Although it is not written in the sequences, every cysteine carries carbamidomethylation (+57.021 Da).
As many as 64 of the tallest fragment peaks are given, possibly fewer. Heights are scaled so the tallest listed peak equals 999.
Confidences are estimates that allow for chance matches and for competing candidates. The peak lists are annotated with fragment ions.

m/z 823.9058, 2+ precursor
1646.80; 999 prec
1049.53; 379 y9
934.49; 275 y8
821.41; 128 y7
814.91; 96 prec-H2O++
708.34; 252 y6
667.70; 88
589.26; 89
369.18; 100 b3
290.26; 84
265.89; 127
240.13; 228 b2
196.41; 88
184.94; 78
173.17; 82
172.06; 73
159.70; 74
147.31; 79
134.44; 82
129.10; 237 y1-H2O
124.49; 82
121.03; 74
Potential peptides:
#1 (pyro)-QKETQDLLNSCTVK (prob. 90%)
Modified residues: cyclisation to pyroglutamate on the N-terminus; Formula: C68H115N19O26S; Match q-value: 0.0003; Neutral mass: 1645.797 Da; Stretches of unproven order: Q1-K2, T4-Q5, N9-K14

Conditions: The sample was taken from Flavobacterium johnsoniae. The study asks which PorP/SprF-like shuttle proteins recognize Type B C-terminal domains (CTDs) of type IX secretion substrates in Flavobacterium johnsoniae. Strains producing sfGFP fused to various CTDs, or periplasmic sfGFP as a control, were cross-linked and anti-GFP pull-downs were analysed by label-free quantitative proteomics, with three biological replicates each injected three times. Sample conditions: strain: CJ1827 (streptomycin-resistant derivative of ATCC 17061); material: cell lysate; medium: Casitone Yeast Extract (CYE); extract: anti-GFP co-immunoprecipitation after DSSO cross-linking. The proteins had been digested by trypsin. Instrument used: Q Exactive Plus. Fragment m/z values are singly charged equivalents where a charge could be assigned, and as recorded otherwise.